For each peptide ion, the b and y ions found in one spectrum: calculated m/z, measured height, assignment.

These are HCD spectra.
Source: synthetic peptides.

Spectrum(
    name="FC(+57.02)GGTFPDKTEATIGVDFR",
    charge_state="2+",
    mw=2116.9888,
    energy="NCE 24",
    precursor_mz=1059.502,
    mz_array=[175.12, 322.19, 437.21, 523.20, 593.30, 670.27, 706.39, 724.87, 798.41, 807.44, 848.93, 877.44, 878.47, 905.95, 985.97, 1007.52, 1010.44, 1108.56, 1236.66, 1412.62, 1448.74, 1525.70, 1595.81, 1796.82, 1810.90],
    intensity_array=[128, 999, 76, 64, 169, 114, 86, 123, 113, 70, 116, 60, 98, 268, 78, 86, 94, 224, 150, 102, 622, 127, 99, 603, 73],
    assignment=["y1", "y2", "y3", "b5", "y5", "b6", "y6", "y13(2+)", "y14(2+)", "y7", "y15(2+)", "y16(2+)", "y8", "y17(2+)", "y18(2+)", "y9", "b9", "y10", "y11", "b13", "y13", "b14", "y14", "b17", "y17"]
)

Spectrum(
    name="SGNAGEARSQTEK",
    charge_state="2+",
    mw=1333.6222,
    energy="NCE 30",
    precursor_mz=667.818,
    mz_array=[147.11, 259.10, 276.16, 330.14, 377.20, 387.16, 503.25, 516.20, 530.24, 538.77, 592.29, 595.79, 624.30, 743.34, 748.39, 819.43, 830.38, 948.47, 958.43, 1005.50, 1059.48, 1076.53, 1188.52],
    intensity_array=[676, 658, 142, 289, 281, 86, 224, 79, 66, 128, 91, 419, 275, 99, 96, 304, 78, 140, 331, 999, 280, 236, 787],
    assignment=["y1", "b3", "y2", "b4", "y3", "b5", "y9(2+)", "b6", "b11(2+)", "y10(2+)", "y5", "y11(2+)", "y12(2+)", "b8", "y6", "y7", "b9", "y8", "b10", "y9", "b11", "y10", "b12"]
)

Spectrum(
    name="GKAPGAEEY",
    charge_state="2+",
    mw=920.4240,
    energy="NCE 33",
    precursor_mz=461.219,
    mz_array=[182.08, 186.12, 241.64, 257.16, 306.16, 311.12, 354.21, 370.68, 411.24, 440.17, 482.27, 611.31, 665.28, 736.31, 740.36],
    intensity_array=[999, 275, 10, 161, 16, 46, 34, 9, 76, 8, 197, 266, 157, 57, 171],
    assignment=["y1", "b2", "b6(2+)", "b3", "b7(2+)", "y2", "b4", "b8(2+)", "b5", "y3", "b6", "b7", "y6", "y7", "b8"]
)

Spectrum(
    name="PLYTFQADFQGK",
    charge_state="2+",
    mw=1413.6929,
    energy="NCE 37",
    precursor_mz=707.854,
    mz_array=[147.11, 204.13, 211.14, 332.19, 374.21, 475.26, 479.26, 594.29, 622.32, 665.33, 750.38, 793.38, 936.45, 940.45, 1041.50, 1204.56, 1317.65],
    intensity_array=[91, 284, 999, 218, 167, 85, 361, 241, 14, 284, 15, 143, 12, 207, 196, 187, 67],
    assignment=["y1", "y2", "b2", "y3", "b3", "b4", "y4", "y5", "b5", "y6", "b6", "y7", "b8", "y8", "y9", "y10", "y11"]
)

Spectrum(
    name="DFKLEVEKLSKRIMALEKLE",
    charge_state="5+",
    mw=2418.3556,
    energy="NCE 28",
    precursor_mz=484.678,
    mz_array=[148.06, 261.14, 263.10, 316.19, 317.17, 389.24, 504.28, 518.28, 520.32, 563.33, 573.33, 596.35, 597.01, 634.70, 639.37, 677.06, 677.72, 715.92],
    intensity_array=[194, 60, 67, 97, 37, 199, 67, 659, 62, 206, 78, 340, 999, 184, 127, 173, 98, 47],
    assignment=["y1", "y2", "b2", "y5(2+)", "b5(2+)", "y3", "b4", "y4", "y13(3+)", "y14(3+)", "b14(3+)", "y15(3+)", "b15(3+)", "b16(3+)", "y16(3+)", "y17(3+)", "b17(3+)", "y12(2+)"]
)

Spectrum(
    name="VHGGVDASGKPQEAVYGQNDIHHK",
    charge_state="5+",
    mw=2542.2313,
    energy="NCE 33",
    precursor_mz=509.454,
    mz_array=[147.11, 225.63, 237.13, 267.66, 283.14, 284.17, 294.16, 318.66, 351.18, 371.18, 382.20, 404.20, 421.23, 446.23, 450.25, 474.74, 503.26, 534.31, 545.93, 556.27, 565.27, 567.29, 605.80, 607.64, 631.81, 632.31, 636.31, 636.65, 641.32, 649.34, 660.33, 667.33, 705.84, 708.34, 763.38, 780.36, 798.39, 818.40, 891.44, 948.46, 1111.53, 1210.60],
    intensity_array=[334, 20, 956, 54, 177, 443, 139, 76, 583, 75, 81, 28, 400, 72, 628, 545, 69, 195, 199, 878, 999, 112, 195, 101, 213, 152, 343, 309, 88, 159, 84, 147, 51, 40, 415, 39, 72, 344, 85, 384, 255, 41],
    assignment=["y1", "b5(2+)", "b2", "y4(2+)", "b6(2+)", "y2", "b3", "b7(2+)", "b4", "y9(3+)", "y6(2+)", "y10(3+)", "y3", "y7(2+)", "b5", "y8(2+)", "b11(2+)", "y4", "y14(3+)", "y9(2+)", "b6", "b12(2+)", "y10(2+)", "y16(3+)", "b13(2+)", "b19(3+)", "b7", "y17(3+)", "y11(2+)", "y5", "y18(3+)", "b14(2+)", "y12(2+)", "b21(3+)", "y6", "b9", "b16(2+)", "y14(2+)", "y7", "y8", "y9", "y10"]
)

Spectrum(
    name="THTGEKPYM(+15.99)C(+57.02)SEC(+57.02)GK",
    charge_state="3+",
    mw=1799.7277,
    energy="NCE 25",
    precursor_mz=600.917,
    mz_array=[239.11, 340.16, 364.16, 574.21, 580.24, 638.26, 702.78, 731.29, 740.27, 781.82, 1147.42],
    intensity_array=[541, 96, 37, 25, 113, 44, 23, 198, 29, 999, 67],
    assignment=["b2", "b3", "y3", "y9(2+)", "y5", "y10(2+)", "y11(2+)", "y12(2+)", "y6", "y13(2+)", "y9"]
)

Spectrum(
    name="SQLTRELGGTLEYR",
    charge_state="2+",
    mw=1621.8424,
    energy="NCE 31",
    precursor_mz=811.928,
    mz_array=[175.12, 216.10, 329.18, 338.18, 467.22, 578.82, 580.31, 586.33, 597.32, 647.84, 704.38, 715.37, 738.38, 795.40, 828.46, 885.48, 908.48, 942.50, 1037.53, 1043.55, 1156.63, 1285.67, 1448.74],
    intensity_array=[403, 291, 61, 999, 32, 26, 47, 63, 43, 47, 26, 89, 74, 307, 88, 43, 204, 54, 199, 70, 104, 766, 170],
    assignment=["y1", "b2", "b3", "y2", "y3", "b11(2+)", "y4", "b5", "y10(2+)", "y11(2+)", "y12(2+)", "b6", "y6", "y7", "b7", "b8", "y8", "b9", "y9", "b10", "b11", "b12", "b13"]
)

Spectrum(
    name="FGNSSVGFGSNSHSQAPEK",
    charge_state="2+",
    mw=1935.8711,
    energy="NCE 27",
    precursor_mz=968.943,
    mz_array=[147.11, 319.14, 373.21, 406.17, 444.25, 592.27, 659.34, 722.84, 766.36, 796.39, 809.88, 866.90, 883.43, 895.41, 895.89, 997.47, 1054.46, 1084.50, 1141.52, 1278.55, 1288.59, 1345.61, 1444.68, 1493.64, 1531.71, 1564.68],
    intensity_array=[54, 81, 569, 88, 141, 58, 146, 103, 88, 75, 133, 96, 141, 74, 55, 106, 62, 66, 629, 122, 179, 999, 245, 133, 110, 398],
    assignment=["y1", "b3", "y3", "b4", "y4", "b6", "y6", "y14(2+)", "y15(2+)", "y7", "y16(2+)", "y17(2+)", "y8", "y18(2+)", "b18(2+)", "y9", "b11", "y10", "y11", "b13", "y12", "y13", "y14", "b15", "y15", "b16"]
)

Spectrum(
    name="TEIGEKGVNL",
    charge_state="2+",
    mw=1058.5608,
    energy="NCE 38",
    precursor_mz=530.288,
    mz_array=[132.10, 231.10, 246.14, 716.39, 814.43, 829.48],
    intensity_array=[561, 999, 89, 380, 92, 343],
    assignment=["y1", "b2", "y2", "y7", "b8", "y8"]
)

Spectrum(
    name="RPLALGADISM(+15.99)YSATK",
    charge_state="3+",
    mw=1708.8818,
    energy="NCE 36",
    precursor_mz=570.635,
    mz_array=[147.11, 248.16, 254.16, 276.19, 304.70, 319.20, 340.22, 367.25, 397.73, 402.18, 406.23, 438.28, 497.79, 551.37, 569.29, 608.39, 679.42, 716.33, 794.45, 803.36, 907.54, 916.44, 994.57, 1031.47, 1141.60],
    intensity_array=[75, 94, 18, 10, 38, 71, 13, 32, 24, 24, 131, 192, 15, 127, 188, 295, 131, 74, 999, 292, 39, 30, 14, 22, 6],
    assignment=["y1", "y2", "b2", "b5(2+)", "b6(2+)", "y3", "b7(2+)", "b3", "b8(2+)", "y7(2+)", "y4", "b4", "b10(2+)", "b5", "y5", "b6", "b7", "y6", "b8", "y7", "b9", "y8", "b10", "y9", "b11"]
)